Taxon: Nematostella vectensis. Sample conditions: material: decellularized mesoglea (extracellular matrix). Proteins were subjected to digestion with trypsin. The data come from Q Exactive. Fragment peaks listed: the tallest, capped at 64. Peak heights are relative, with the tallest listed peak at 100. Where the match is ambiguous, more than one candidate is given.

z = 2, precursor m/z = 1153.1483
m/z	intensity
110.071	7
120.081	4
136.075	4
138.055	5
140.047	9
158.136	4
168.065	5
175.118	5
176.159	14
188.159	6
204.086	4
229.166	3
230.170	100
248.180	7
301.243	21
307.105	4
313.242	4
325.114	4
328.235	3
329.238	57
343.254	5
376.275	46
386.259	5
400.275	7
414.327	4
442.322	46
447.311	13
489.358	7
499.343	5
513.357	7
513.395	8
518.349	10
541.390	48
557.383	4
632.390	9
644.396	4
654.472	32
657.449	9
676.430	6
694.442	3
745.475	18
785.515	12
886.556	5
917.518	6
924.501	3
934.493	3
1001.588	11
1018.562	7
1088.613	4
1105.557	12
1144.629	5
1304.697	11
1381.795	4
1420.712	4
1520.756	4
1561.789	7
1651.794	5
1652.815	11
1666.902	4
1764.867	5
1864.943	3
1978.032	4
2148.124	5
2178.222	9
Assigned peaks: 376.28: y1 +K(tmt), 447.31: y2 +A, 518.35: y3 +A, 632.39: y4 +N, 745.48: y5 +L, 917.52: y7 +GD, 1018.56: y8 +T, 1304.70: y11 +SQA, 1520.76: y13 +TD, 1651.79: y14 +M, 329.24: b1 +(tmt)-V, 442.32: b2 +L, 541.39: b3 +V, 654.47: b4 +I, 785.52: b5 +M, 886.56: b6 +T, 1001.59: b7 +D, 1088.61: b8 +S, 301.24: a1, 414.33: a2, 513.40: a3, 1144.63: p-NH3 2+, 230.17: tag ion
Top hit: (tmt)-VLVIMTDSQATGDLNAAK(tmt)
Assignment confidence: high
Modifications: a TMT 6/10/11-plex tag on the N-terminus and a TMT 6/10/11-plex tag on K18; Formula: C94[13C]8H175N23[15N]2O32S; Theoretical neutral mass: 2304.2765 Da; Matched intensity: 68%; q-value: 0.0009; Protein: VWFA domain-containing protein (NEMVEDRAFT_v1g207953, A7S7E3); Residues: 2502-2519; Organism: Nematostella vectensis